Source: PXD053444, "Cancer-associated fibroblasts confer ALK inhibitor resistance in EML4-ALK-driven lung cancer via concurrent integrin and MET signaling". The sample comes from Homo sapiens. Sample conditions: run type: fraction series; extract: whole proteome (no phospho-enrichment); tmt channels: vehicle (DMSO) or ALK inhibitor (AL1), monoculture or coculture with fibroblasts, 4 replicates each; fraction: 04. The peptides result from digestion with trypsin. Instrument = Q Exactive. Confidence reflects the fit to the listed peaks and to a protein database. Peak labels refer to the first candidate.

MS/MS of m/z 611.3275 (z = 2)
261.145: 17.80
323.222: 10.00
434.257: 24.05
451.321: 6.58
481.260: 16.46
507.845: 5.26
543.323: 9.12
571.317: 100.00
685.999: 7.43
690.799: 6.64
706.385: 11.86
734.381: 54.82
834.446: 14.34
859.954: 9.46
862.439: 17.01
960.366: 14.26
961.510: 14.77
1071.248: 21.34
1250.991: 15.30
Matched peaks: 261.145 y2+ +LE, 434.257 b1+ +(tmtpro)-E, 571.317 b2+ +H, 734.381 b3+ +Y, 862.439 b4+ +Q, 961.510 b5+ +V, 481.260 b5++, 543.323 a2+, 706.385 a3+, 834.446 a4+
Likeliest peptide: (tmtpro)-EHYQVLE
How sure: 0.98
Alternatives: nothing close
Modified residues: a TMTpro tag on the N-terminus; Elemental formula: C49[13C]7H85N11[15N]2O17; Monoisotopic mass: 1220.6362 Da; Mass error: +3.5 ppm; Share of listed intensity explained: 74%; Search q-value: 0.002; Taxon: Homo sapiens; Precursor neutral mass: 1220.640 Da; Residues the ladder does not order: L6-E7